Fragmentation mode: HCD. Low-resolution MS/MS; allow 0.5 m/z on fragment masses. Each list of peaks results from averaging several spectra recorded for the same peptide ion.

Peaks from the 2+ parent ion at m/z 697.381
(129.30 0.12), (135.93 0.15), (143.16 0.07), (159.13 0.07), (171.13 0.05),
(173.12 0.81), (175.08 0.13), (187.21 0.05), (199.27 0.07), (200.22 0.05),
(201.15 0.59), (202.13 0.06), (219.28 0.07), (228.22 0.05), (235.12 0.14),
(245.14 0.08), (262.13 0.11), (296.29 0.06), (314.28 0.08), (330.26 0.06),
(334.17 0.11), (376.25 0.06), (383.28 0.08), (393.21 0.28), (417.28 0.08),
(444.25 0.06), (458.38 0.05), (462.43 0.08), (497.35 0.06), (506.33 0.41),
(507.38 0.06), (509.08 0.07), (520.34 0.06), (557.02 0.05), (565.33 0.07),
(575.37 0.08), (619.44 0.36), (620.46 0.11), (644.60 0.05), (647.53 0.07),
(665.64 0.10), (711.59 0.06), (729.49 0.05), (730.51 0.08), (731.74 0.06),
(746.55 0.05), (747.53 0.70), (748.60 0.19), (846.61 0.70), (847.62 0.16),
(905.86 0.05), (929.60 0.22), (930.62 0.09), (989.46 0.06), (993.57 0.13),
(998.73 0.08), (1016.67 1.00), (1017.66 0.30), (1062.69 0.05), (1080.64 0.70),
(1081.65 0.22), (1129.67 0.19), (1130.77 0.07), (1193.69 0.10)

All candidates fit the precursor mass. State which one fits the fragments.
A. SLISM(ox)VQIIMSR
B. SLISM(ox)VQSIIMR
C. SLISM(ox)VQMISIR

A
b and y ions with a match: 14 for A, 11 for B and 11 for C.

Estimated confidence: 99%
Explained peaks:
y(1): 175.08
y(2): 262.13
y(3): 393.21
y(4): 506.33
y(5): 619.44
y(6): 747.53
y(7): 846.61
y(8): 993.57
y(8)^2: 497.35
y(9): 1080.64
y(10): 1193.69
b(2): 201.15
b(3): 314.28
b(6): 647.53
y(2)-NH3: 245.14
y(3)-NH3: 376.25
y(6)-H2O: 729.49
y(6)-NH3: 730.51
y(9)-H2O: 1062.69
b(3)-H2O: 296.29
b(4)-H2O: 383.28
a(2): 173.12
a(5): 520.34
y(4)+i: 507.38
y(5)+i: 620.46
y(6)+i: 748.60
y(7)+i: 847.62
y(9)+i: 1081.65